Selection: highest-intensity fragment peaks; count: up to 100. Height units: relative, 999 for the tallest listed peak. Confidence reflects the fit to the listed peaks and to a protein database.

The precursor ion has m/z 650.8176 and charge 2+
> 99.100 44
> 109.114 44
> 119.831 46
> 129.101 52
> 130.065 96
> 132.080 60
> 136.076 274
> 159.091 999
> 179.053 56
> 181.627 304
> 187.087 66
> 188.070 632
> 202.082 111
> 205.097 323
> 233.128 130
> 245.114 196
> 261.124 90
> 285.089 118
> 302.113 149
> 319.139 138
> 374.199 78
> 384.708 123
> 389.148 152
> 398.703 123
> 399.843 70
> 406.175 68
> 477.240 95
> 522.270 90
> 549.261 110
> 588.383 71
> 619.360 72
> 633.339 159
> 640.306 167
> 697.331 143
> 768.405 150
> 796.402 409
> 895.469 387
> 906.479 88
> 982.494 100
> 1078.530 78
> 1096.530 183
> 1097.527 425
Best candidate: YPIEHGVVSNW
ID confidence: 0.99
Precursor mass error: -3.2 ppm
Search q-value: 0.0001
Measured neutral mass: 1299.621 Da
Termini: one end was not made by the enzyme
Order not shown by the fragments: Y1-P2, I3-H5
Assignments: 136.076 is Y immonium, 159.091 is W immonium, 187.087 is y1-H2O, 202.082 is internal SN, 205.097 is y1, 233.128 is a2, 261.124 is b2, 302.113 is y2-NH3, 319.139 is y2, 389.148 is y3-NH3, 398.703 is b7^2, 406.175 is y3, 633.339 is internal PIEHGV, 640.306 is b5, 697.331 is b6, 768.405 is a7, 796.402 is b7, 895.469 is b8, 982.494 is b9, 1078.530 is b10-H2O, 1096.530 is b10

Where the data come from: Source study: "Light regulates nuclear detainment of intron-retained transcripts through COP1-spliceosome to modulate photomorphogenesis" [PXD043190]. The sample originates from Arabidopsis thaliana. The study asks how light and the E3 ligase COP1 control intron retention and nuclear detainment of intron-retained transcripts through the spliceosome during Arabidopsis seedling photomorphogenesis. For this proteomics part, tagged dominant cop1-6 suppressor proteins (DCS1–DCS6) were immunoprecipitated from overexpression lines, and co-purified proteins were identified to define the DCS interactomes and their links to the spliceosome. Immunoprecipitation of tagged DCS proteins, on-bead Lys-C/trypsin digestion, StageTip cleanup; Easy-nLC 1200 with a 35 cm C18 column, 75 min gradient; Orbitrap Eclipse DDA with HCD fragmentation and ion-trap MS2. Digestion protease: trypsin. The spectra were recorded with HCD fragmentation.